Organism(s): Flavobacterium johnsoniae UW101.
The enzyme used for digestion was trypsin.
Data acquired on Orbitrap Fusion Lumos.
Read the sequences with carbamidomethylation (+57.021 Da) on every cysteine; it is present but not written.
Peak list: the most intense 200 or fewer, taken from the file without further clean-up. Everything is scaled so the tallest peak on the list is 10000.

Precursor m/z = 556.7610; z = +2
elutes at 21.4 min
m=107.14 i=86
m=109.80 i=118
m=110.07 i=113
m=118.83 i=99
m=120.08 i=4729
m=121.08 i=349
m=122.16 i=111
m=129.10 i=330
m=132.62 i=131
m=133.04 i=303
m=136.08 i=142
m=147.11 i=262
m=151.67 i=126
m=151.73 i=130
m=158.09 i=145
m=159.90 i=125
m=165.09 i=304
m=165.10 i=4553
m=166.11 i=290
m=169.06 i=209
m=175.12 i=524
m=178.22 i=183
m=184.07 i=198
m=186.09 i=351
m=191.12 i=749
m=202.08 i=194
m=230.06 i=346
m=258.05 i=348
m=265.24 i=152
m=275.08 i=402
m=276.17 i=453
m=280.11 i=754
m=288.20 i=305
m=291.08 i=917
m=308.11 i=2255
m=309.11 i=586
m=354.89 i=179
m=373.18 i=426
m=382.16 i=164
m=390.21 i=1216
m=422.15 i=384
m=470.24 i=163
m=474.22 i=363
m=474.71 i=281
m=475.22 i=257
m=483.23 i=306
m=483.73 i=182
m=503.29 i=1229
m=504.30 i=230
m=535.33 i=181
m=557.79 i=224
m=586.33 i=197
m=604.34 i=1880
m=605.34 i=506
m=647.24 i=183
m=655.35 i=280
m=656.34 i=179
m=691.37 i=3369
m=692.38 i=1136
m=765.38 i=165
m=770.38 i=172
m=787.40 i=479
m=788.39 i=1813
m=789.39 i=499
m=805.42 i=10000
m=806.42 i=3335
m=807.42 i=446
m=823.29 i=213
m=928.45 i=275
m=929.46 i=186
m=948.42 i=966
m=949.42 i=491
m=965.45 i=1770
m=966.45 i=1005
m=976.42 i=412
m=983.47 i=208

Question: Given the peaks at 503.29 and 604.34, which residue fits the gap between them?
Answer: A gap of 101.05 fits threonine (T), residue mass 101.05.

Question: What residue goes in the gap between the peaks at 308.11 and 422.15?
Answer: The gap comes to 114.04. The residue that fits is asparagine (N), residue mass 114.04.

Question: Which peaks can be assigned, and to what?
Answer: y1 +R 175.12; y2 +T 276.17; y3 +N 390.21; y4 +I 503.29; y5 +T 604.34; y6 +S 691.37; y7 +N 805.42; y8 +C 965.45; y8^2 483.23; b2 +FC 308.11; b3 +N 422.15; y1-NH3 158.09; y3-NH3 373.18; y5-H2O 586.33; y7-H2O 787.40; y7-NH3 788.39; y8-NH3 948.42; y8-H2O^2 474.22; y8-NH3^2 474.71; a2 280.11; NS-H2O internal 184.07; NS internal 202.08; CN internal 275.08; immonium F 120.08; immonium C(cam) 133.04; immonium F 13C 121.08; b2 13C 309.11; y8-NH3^2 13C 475.22; y8^2 13C 483.73; y4 13C 504.30; y5 13C 605.34; y6 13C 692.38; y7-NH3 13C 789.39; y7 13C 806.42; y7 13C2 807.42; y8-NH3 13C 949.42; y8 13C 966.45

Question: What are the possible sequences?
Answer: FCNSTINTR
Confidence: confident

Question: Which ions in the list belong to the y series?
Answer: y1, y2, y3, y4, y5, y6, y7 and y8.

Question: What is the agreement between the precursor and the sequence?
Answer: Calculated m/z: 556.7613; error: -0.5 ppm.